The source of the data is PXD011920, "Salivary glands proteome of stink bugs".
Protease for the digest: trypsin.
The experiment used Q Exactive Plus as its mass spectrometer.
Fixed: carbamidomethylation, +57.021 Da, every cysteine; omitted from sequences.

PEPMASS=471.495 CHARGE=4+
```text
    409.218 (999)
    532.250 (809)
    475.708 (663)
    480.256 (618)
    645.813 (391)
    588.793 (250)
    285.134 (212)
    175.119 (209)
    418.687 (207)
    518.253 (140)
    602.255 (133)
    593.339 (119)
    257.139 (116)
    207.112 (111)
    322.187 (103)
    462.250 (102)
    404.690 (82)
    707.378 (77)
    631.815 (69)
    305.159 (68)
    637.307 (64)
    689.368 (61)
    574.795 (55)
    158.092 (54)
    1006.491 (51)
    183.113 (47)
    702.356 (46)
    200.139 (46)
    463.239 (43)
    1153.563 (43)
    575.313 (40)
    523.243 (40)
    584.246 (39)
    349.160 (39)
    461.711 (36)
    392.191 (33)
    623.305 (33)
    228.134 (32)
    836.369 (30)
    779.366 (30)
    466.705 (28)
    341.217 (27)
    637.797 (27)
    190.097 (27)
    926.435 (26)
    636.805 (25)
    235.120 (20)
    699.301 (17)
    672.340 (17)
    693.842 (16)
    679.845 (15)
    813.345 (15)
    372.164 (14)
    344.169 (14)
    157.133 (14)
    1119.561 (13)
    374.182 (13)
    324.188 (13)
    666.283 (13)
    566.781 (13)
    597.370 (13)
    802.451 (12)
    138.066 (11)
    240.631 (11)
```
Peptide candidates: {"HFSTEPHNLLNLASFR": "99%"}
Elemental formula: C85H127N25O24 | Monoisotopic mass: 1881.9486 Da | Intensity explained: 85% | Backbone bonds with an ion: 13 of 15 | Residues the ladder does not order: H1-F2, T4-E5
Annotated peaks: 175.119 (y1), 322.187 (y2), 409.218 (y3), 480.256 (y4), 240.631 (y4²⁺), 593.339 (y5), 707.378 (y6), 285.134 (b2), 372.164 (b3), 602.255 (b5), 699.301 (b6), 836.369 (b7), 418.687 (b7²⁺), 475.708 (b8²⁺), 532.250 (b9²⁺), 588.793 (b10²⁺), 645.813 (b11²⁺), 702.356 (b12²⁺), 158.092 (y1-NH3), 305.159 (y2-NH3), 392.191 (y3-NH3), 462.250 (y4-H2O), 689.368 (y6-H2O), 802.451 (y7-H2O), 584.246 (b5-H2O), 466.705 (b8-H2O²⁺), 523.243 (b9-H2O²⁺), 636.805 (b11-H2O²⁺), 637.307 (b11-NH3²⁺), 693.842 (b12-NH3²⁺), 257.139 (a2), 344.169 (a3), 200.139 (internal NL-CO), 228.134 (internal NL), 235.120 (internal PH), 341.217 (internal NLL), 349.160 (internal PHN)